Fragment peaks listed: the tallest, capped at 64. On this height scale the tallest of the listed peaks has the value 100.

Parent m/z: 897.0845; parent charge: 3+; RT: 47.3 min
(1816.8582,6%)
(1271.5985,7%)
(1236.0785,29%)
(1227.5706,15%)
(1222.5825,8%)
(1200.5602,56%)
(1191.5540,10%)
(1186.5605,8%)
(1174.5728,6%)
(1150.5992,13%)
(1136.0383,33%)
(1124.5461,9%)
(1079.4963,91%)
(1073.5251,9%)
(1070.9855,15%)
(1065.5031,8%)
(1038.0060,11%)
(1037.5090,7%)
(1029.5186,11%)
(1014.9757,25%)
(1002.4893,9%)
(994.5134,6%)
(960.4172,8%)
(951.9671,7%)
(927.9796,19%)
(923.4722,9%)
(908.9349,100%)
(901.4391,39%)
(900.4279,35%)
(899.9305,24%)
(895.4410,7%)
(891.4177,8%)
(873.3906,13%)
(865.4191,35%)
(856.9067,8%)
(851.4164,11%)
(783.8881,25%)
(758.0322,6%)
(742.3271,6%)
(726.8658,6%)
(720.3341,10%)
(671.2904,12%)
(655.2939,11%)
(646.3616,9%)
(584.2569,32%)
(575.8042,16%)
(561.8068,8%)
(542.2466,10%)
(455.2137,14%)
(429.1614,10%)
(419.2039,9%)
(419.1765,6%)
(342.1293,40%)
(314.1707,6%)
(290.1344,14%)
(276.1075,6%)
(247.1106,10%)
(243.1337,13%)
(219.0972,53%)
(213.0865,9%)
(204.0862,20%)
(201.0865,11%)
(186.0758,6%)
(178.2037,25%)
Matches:
* RFDKVNYAGVSTNNYSPDELEAAE (0.99)
Chemical formula: C116H173N31O43
Calculated mass: 2688.2304 Da
Mass error: +0.5 ppm
Explained intensity: 74%
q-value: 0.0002
Observed mass: 2688.232 Da
Fragment ions:
- y2, 219.10
- y3, 290.13
- y4, 419.18
- y8, 873.39
- y9, 960.42
- b3, 419.20
- b5, 646.36
- b7, 923.47
- b8, 994.51
- b10, 1150.60
- b10(2+), 575.80
- b13(2+), 726.87
- b14(2+), 783.89
- b15(2+), 865.42
- b16, 1816.86
- b16(2+), 908.93
- b18(2+), 1014.98
- b19(2+), 1079.50
- b20(2+), 1136.04
- b21(2+), 1200.56
- b22(2+), 1236.08
- b23(2+), 1271.60
- y2-H2O, 201.09
- b15-NH3(2+), 856.91
- b16-H2O(2+), 899.93
- b16-NH3(2+), 900.43
- b19-NH3(2+), 1070.99
- b21-H2O(2+), 1191.55
- b22-NH3(2+), 1227.57
- parent-NH3(3+), 891.42
- internal-PD, 213.09
- internal-EL, 243.13
- internal-LEA, 314.17
- internal-PDE, 342.13
- internal-SPDE, 429.16
- internal-PDEL, 455.21
- internal-PDELE, 584.26
- internal-PDELEA, 655.29

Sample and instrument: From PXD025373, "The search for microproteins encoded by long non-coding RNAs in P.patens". Taxon: Physcomitrium patens. Peptidomic mass spectrometry of the moss Physcomitrella patens was used to validate translation of small open reading frames predicted in long non-coding RNAs. Data were acquired on peptides that had not been treated with a protease. Precursors were fragmented using HCD; instrument: Q Exactive HF.